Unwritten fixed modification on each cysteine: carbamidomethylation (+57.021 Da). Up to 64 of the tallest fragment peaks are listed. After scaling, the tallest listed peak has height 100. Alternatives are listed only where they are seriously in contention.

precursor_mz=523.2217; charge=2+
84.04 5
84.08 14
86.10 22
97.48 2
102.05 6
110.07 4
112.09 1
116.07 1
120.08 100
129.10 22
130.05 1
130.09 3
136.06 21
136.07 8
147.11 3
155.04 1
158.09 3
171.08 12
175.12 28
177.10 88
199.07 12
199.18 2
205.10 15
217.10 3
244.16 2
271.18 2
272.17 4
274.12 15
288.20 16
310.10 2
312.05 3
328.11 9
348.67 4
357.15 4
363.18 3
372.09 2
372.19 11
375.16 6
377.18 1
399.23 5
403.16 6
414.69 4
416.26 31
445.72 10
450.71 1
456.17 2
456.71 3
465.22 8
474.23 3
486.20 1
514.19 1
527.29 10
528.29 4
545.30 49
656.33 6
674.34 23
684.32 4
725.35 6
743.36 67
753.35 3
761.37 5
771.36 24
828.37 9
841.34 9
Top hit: GFS[Phospho]EEQLR
How sure: 0.99
Monoisotopic mass: 1044.4277 Da | Mass error: +1.1 ppm | Share of listed intensity explained: 71% | Cleavages seen: 6 of 7 | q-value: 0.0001 | Observed mass: 1044.429 Da | Residues whose order the peaks leave open: G1-F2
Explained peaks: immonium E-H2O at 84.04, immonium L/I at 86.10, immonium E at 102.05, immonium R-NH3 at 112.09, immonium F at 120.08, y1-NH3 at 158.09, y1 at 175.12, a2 at 177.10, b2 at 205.10, y2-NH3 at 271.18, b3-H3PO4 at 274.12, y2 at 288.20, b3 at 372.09, y6-H3PO4++ at 372.19, y3-NH3 at 399.23, b4-H3PO4 at 403.16, y3 at 416.26, y7-H3PO4++ at 445.72, p-H3PO4++ at 474.23, y4-H2O at 527.29, y4 at 545.30, y5-H2O at 656.33, y5 at 674.34, y6-H3PO4 at 743.36, y6 at 841.34

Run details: Organisms in this study: Macaca mulatta and Rattus norvegicus. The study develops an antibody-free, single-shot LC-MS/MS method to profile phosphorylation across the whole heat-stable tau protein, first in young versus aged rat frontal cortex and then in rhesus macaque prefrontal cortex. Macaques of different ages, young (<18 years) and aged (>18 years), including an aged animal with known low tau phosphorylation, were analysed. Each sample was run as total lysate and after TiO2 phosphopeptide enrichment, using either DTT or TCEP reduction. Peptides were generated by digestion with trypsin. Instrument used: Q Exactive.